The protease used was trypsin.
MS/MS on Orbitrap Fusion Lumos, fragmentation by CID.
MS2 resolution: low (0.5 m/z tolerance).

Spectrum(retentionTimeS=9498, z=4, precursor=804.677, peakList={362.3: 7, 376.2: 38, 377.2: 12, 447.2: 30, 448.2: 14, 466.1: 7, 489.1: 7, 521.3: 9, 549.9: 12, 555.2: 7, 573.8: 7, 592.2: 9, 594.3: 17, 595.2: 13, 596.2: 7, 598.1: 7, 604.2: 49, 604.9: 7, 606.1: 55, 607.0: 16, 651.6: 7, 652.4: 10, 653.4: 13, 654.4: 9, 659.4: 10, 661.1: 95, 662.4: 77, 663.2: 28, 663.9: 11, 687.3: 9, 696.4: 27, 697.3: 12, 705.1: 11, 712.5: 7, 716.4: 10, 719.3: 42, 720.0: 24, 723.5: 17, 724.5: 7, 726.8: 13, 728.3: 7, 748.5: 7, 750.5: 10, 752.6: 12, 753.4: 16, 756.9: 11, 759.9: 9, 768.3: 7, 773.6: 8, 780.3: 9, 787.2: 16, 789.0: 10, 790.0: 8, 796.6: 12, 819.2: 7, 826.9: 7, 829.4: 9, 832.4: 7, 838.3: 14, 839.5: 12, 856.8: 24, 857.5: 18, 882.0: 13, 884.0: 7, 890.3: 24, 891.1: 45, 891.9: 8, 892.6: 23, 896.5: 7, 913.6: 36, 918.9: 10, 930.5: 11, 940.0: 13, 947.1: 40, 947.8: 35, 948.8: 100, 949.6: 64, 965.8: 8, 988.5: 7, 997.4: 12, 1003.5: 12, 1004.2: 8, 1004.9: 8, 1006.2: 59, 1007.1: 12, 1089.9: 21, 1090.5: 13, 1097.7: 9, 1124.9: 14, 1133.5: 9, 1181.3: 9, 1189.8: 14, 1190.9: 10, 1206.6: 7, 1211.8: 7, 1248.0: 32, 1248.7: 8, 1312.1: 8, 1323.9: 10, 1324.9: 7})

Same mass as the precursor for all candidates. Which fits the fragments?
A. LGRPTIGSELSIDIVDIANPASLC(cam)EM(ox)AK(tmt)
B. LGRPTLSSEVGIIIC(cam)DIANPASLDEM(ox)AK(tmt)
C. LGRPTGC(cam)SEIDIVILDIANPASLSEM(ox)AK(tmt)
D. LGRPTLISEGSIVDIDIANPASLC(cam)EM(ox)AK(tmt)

The answer is LGRPTLSSEVGIIIC(cam)DIANPASLDEM(ox)AK(tmt), option B. The number of matched b and y ions is 11 for A, 27 for B, 8 for C and 16 for D.

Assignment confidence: 99%
Fragment assignments: 362.3 y4(2+), 376.2 y1, 377.2 y1 M+1, 447.2 y2, 555.2 y8(2+), 594.3 y3, 606.1 b12(2+), 661.1 y10(2+), 662.4 b13(2+), 696.4 y11(2+), 719.3 b14(2+), 723.5 y4, 724.5 y4 M+1, 838.3 y5, 856.8 b16(2+), 890.3 y14(2+), 947.1 y15(2+), 948.8 b18(2+), 1003.5 y16(2+), 1089.9 b21(2+), 1097.7 b11, 1189.8 b23(2+), 1206.6 y9